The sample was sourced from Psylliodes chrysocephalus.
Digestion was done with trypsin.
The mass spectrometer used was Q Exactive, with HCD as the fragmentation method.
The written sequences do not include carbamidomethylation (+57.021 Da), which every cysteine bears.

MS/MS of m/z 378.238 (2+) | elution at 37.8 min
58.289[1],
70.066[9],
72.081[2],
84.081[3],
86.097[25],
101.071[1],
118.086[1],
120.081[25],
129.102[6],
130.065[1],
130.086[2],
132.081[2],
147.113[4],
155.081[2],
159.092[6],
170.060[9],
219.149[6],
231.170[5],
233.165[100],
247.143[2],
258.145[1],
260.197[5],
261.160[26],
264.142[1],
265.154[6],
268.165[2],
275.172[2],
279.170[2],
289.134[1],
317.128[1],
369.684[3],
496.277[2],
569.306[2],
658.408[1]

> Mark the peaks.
{"imm(L/I)": 86.097, "imm(P)": 70.066, "y1-H2O": 129.102, "y2": 260.197, "y1": 147.113, "imm(K-NH3)": 84.081, "y1-NH3": 130.086, "b3": 268.165, "b5": 496.277, "b2": 155.081, "y6": 658.408}

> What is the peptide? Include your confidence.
{"PGLLDLK": "good, 85%"}